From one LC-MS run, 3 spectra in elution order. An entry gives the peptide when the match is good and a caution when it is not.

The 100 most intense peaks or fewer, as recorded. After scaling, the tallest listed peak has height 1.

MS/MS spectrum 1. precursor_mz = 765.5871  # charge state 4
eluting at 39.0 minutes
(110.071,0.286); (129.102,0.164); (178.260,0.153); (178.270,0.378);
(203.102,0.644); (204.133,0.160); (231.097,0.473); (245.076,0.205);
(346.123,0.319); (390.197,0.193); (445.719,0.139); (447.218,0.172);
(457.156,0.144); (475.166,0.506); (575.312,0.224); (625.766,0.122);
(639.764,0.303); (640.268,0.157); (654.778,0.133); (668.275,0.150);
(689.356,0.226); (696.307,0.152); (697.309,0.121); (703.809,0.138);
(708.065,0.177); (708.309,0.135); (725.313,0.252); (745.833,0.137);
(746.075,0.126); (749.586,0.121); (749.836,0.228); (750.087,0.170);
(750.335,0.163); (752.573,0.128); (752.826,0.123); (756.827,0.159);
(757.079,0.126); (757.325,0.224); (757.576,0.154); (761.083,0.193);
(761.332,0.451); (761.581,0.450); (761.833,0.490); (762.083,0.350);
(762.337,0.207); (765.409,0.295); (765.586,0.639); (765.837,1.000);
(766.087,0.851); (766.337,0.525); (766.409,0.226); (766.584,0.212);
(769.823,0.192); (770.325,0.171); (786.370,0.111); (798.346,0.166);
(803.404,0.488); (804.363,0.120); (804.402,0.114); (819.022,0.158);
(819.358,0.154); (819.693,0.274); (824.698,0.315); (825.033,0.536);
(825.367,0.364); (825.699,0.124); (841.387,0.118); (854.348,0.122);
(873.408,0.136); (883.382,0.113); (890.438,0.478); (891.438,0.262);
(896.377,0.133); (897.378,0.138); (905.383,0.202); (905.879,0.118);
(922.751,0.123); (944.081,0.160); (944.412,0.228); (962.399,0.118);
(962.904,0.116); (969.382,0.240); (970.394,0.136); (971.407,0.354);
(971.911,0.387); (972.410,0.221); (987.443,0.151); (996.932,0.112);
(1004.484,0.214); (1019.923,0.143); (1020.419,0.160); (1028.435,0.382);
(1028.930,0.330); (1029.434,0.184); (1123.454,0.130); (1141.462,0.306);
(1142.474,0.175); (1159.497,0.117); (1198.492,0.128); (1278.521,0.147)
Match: TEDEIHEDTAHLM[+15.9949]TTSNNNSNNK[+57.0215]NEK, 0.60; alternatively TEDEIHEDTAHLM[+15.9949]TTSNNNSNNKNE[+57.0215]K, 0.10; alternatively none of these, 0.30
Interpreted peaks, assuming the first: [(110.071, "imm(H)"), (129.102, "y1-H2O"), (203.102, "a2"), (231.097, "b2"), (245.076, "int ED"), (346.123, "b3"), (390.197, "y3"), (445.719, "y7++"), (457.156, "b4-H2O"), (475.166, "b4"), (575.312, "y4"), (639.764, "b11++"), (640.268, "b11++ M+1"), (689.356, "y5"), (696.307, "b12++"), (708.065, "y24++++"), (725.313, "b6"), (749.586, "parent-CH4SO++++"), (749.836, "parent-CH4SO++++ M+1"), (750.087, "parent-CH4SO++++ M+2"), (750.335, "parent-CH4SO++++ M+3"), (752.826, "y13-NH3++"), (761.083, "parent-H2O++++"), (761.332, "parent-NH3++++"), (761.581, "parent-NH3++++ M+1"), (761.833, "parent-NH3++++ M+2"), (762.083, "parent-NH3++++ M+3"), (765.586, "parent++++"), (765.837, "parent++++ M+1"), (766.087, "parent++++ M+2"), (766.337, "parent++++ M+3"), (769.823, "b13++"), (770.325, "b13++ M+1"), (786.370, "y6-NH3"), (803.404, "y6"), (804.402, "y6 M+1"), (824.698, "y21+++"), (825.033, "y21+++ M+1"), (825.367, "y21+++ M+2"), (825.699, "y21+++ M+3"), (854.348, "b7"), (873.408, "y7-NH3"), (890.438, "y7"), (891.438, "y7 M+1"), (905.383, "b16-H2O++"), (905.879, "b16-H2O++ M+1"), (962.399, "b17-H2O++"), (962.904, "b17-H2O++ M+1"), (969.382, "b8"), (971.407, "b17++"), (971.911, "b17++ M+1"), (972.410, "b17++ M+2"), (987.443, "y8-NH3"), (1004.484, "y8"), (1019.923, "b18-NH3++"), (1020.419, "b18-NH3++ M+1"), (1028.435, "b18++"), (1028.930, "b18++ M+1"), (1029.434, "b18++ M+2"), (1123.454, "b10-H2O"), (1141.462, "b10"), (1142.474, "b10 M+1"), (1159.497, "y20-NH3++"), (1278.521, "b11")]

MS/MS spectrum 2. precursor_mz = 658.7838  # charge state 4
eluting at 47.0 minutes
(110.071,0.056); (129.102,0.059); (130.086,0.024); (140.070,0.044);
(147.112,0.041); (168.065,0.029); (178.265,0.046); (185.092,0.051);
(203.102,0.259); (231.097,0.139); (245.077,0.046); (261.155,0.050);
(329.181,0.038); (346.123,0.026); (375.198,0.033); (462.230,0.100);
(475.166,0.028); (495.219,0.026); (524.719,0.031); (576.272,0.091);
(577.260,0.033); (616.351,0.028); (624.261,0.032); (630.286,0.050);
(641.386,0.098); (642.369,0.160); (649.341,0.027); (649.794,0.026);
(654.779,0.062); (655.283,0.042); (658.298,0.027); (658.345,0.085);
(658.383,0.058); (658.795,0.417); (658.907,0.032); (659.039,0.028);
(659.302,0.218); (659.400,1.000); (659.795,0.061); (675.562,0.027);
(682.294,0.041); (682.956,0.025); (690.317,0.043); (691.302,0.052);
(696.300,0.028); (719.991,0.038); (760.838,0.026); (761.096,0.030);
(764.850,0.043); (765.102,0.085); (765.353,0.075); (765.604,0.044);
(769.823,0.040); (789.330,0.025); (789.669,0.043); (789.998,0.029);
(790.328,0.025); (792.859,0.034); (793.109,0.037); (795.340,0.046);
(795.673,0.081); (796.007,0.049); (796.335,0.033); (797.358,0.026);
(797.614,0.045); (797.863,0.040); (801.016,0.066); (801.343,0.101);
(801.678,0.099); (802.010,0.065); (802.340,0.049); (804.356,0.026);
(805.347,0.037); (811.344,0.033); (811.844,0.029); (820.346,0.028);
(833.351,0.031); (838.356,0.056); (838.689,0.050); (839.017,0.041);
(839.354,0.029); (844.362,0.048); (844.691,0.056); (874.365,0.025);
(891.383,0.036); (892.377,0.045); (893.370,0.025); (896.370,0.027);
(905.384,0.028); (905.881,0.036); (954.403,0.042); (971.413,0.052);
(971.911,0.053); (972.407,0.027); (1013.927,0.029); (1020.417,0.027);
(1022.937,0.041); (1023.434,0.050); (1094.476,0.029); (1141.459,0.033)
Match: TEDEIHEDTAHLM[+15.9949]TTSNN[+0.9840]NSNNK, 0.35; alternatively TEDEIHEDTAHLM[+15.9949]TTSNNN[+0.9840]SNNK, 0.25; alternatively TEDEIHEDTAHLM[+15.9949]TTSNNNSNNK selected as M+1, 0.20; alternatively TEDEIHEDTAHLM[+15.9949]TTSN[+0.9840]NNSNNK, 0.15
Interpreted peaks, assuming the first: [(110.071, "imm(H)"), (129.102, "y1-H2O"), (130.086, "y1-NH3"), (147.112, "y1"), (203.102, "a2"), (231.097, "b2"), (245.077, "int ED"), (261.155, "y2"), (346.123, "b3"), (375.198, "y3"), (462.230, "y4"), (475.166, "b4"), (495.219, "int DEIH"), (576.272, "y5"), (682.294, "y18+++"), (691.302, "y6"), (696.300, "b12++"), (719.991, "y19+++"), (769.823, "b13++"), (805.347, "y7"), (811.344, "b14-H2O++"), (811.844, "b14-H2O++ M+1"), (820.346, "b14++"), (844.362, "y22+++"), (844.691, "y22+++ M+1"), (874.365, "y8-H2O"), (892.377, "y8"), (905.384, "b16-H2O++"), (905.881, "b16-H2O++ M+1"), (954.403, "y17++"), (971.413, "b17++"), (971.911, "b17++ M+1"), (972.407, "b17++ M+2"), (1013.927, "y18-H2O++"), (1022.937, "y18++"), (1023.434, "y18++ M+1"), (1094.476, "y10"), (1141.459, "b10")]

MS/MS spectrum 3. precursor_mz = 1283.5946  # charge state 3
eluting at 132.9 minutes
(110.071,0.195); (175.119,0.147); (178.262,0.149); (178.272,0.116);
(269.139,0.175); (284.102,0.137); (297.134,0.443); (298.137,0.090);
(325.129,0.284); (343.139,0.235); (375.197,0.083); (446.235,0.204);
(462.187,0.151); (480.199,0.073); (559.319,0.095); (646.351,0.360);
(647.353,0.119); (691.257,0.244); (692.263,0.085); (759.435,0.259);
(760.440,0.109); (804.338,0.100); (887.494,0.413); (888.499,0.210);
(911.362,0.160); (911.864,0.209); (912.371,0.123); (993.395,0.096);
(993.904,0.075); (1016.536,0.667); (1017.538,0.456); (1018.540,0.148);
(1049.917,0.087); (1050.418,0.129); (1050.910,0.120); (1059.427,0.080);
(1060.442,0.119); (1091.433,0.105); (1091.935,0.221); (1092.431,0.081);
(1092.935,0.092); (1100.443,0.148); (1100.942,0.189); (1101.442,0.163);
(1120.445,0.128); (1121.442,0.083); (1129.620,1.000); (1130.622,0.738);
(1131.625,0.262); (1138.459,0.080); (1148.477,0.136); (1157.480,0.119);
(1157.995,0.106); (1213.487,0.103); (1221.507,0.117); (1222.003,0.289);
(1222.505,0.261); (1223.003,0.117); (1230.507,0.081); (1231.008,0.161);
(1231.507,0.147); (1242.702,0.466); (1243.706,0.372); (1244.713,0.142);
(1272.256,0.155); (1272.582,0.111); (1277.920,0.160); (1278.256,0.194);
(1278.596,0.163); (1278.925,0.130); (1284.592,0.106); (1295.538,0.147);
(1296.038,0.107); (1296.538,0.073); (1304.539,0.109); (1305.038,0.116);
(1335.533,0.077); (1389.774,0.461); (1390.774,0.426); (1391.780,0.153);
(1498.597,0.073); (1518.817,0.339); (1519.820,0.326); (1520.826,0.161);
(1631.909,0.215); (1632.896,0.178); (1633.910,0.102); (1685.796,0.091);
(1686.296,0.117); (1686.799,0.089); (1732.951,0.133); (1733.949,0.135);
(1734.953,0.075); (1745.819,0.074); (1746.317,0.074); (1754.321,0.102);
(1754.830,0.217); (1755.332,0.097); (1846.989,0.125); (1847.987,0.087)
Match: [+42.0106]-YHHNDISNDSQSHFDYNTLEFIIEQLSIAAER, 0.80; alternatively none of these, 0.20
Interpreted peaks: [(110.071, "imm(H)"), (175.119, "y1"), (325.129, "b2-H2O"), (343.139, "b2"), (375.197, "y3"), (446.235, "y4"), (462.187, "b3-H2O"), (480.199, "b3"), (559.319, "y5"), (646.351, "y6"), (647.353, "y6 M+1"), (691.257, "b5-H2O"), (692.263, "b5-H2O M+1"), (759.435, "y7"), (760.440, "y7 M+1"), (804.338, "b6-H2O"), (887.494, "y8"), (888.499, "y8 M+1"), (911.362, "b15-H2O++"), (911.864, "b15-NH3++"), (912.371, "b15-NH3++ M+1"), (993.395, "b16-NH3++"), (993.904, "b16-NH3++ M+1"), (1016.536, "y9"), (1017.538, "y9 M+1"), (1018.540, "y9 M+2"), (1049.917, "b17-H2O++"), (1050.418, "b17-NH3++"), (1050.910, "b17-NH3++ M+1"), (1100.443, "b18-H2O++"), (1100.942, "b18-H2O++ M+1"), (1101.442, "b18-H2O++ M+2"), (1120.445, "b9-H2O"), (1121.442, "b9-H2O M+1"), (1129.620, "y10"), (1130.622, "y10 M+1"), (1131.625, "y10 M+2"), (1138.459, "b9"), (1157.480, "b19-NH3++"), (1221.507, "b20-H2O++"), (1222.003, "b20-NH3++"), (1222.505, "b20-NH3++ M+1"), (1223.003, "b20-NH3++ M+2"), (1230.507, "b20++"), (1231.008, "b20++ M+1"), (1231.507, "b20++ M+2"), (1242.702, "y11"), (1243.706, "y11 M+1"), (1244.713, "y11 M+2"), (1277.920, "parent-NH3+++"), (1278.256, "parent-NH3+++ M+1"), (1278.596, "parent-NH3+++ M+2"), (1278.925, "parent-NH3+++ M+3"), (1295.538, "b21-NH3++"), (1296.038, "b21-NH3++ M+1"), (1296.538, "b21-NH3++ M+2"), (1335.533, "b11-H2O"), (1389.774, "y12"), (1390.774, "y12 M+1"), (1391.780, "y12 M+2"), (1518.817, "y13"), (1519.820, "y13 M+1"), (1520.826, "y13 M+2"), (1631.909, "y14"), (1732.951, "y15"), (1733.949, "y15 M+1"), (1734.953, "y15 M+2"), (1846.989, "y16"), (1847.987, "y16 M+1")]

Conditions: In terms of species, the sample is from Saccharomyces cerevisiae. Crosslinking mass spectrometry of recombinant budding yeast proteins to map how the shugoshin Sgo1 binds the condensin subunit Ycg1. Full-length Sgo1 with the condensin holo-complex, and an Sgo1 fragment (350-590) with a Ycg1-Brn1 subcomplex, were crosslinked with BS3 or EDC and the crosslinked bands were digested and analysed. Sample conditions: material: recombinant Sgo1 (350-590) with Ycg1 (6-932, delta 499-555)-Brn1 (384-529); treatment: BS3 crosslinking; extract: gel band, trypsin digest. Digestion was done with trypsin. Acquisition instrument: Orbitrap Fusion Lumos.